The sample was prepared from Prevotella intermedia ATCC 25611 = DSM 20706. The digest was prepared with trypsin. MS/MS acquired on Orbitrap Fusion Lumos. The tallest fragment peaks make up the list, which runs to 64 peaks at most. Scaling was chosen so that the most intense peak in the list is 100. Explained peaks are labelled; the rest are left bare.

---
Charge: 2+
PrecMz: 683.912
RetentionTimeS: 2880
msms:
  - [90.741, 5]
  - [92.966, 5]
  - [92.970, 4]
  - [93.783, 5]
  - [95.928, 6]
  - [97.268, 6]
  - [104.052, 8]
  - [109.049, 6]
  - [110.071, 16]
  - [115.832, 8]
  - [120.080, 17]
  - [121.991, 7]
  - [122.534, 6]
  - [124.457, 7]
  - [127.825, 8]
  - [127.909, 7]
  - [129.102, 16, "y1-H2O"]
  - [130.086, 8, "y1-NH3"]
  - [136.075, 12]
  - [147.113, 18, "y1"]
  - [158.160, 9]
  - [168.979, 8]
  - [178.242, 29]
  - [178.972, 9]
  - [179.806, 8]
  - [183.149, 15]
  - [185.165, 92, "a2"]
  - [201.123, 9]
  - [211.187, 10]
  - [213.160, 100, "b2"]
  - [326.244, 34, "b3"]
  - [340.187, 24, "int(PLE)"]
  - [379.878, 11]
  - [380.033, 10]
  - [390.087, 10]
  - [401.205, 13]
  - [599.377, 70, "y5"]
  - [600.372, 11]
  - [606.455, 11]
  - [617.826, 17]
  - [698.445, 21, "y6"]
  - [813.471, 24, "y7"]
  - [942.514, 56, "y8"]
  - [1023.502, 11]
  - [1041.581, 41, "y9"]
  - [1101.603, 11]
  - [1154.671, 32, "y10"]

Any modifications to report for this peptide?
No.

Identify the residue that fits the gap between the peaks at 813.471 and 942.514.
The gap equals 129.043 and corresponds to glutamate (E), which has a residue mass of 129.043.

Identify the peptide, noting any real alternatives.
{"VIIVEDVPLELK": 0.99}

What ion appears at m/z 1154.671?
m/z 1154.671: y10, the last 10 residues (IVEDVPLELK), charge 1+.

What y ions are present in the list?
y1, y5, y6, y7, y8, y9 and y10.

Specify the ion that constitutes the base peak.
m/z 213.160 represents b2, namely the first 2 residues (VI), charge 1+.